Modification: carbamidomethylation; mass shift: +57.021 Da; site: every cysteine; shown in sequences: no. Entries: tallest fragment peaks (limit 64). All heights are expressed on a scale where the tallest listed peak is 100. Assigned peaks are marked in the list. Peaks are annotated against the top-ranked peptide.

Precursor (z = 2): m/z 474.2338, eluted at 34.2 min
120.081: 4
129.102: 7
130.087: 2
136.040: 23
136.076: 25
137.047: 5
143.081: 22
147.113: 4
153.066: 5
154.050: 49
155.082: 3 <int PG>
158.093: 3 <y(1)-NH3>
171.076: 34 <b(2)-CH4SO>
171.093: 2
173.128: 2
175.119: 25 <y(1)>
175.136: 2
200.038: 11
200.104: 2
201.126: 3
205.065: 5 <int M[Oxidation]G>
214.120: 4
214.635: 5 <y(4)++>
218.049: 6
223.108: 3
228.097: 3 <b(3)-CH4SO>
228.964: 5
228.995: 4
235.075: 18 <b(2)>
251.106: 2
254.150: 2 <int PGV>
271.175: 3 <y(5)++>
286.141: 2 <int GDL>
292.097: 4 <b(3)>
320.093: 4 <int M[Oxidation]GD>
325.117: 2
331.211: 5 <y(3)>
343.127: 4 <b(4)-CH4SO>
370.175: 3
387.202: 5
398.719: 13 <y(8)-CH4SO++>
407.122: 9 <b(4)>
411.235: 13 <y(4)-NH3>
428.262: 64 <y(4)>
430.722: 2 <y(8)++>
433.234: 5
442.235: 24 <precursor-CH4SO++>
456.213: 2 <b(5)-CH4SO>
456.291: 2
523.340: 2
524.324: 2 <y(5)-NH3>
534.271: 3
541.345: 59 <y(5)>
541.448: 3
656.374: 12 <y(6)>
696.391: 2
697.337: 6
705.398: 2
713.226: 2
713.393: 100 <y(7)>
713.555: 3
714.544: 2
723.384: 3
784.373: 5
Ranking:
1. SM[Oxidation]GDLPGVR [almost certain, 99%]
Molecular formula: C38H66N12O14S | Calculated mass: 946.4542 Da | Matched intensity: 63% | Cleavages seen: 7 of 8 | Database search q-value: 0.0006

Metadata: The sample: organism: Metallosphaera javensis; material: whole cells; treatment: none (host monoculture). The protease here was trypsin. Mass spectrometer Orbitrap Exploris 480, fragmentation HCD.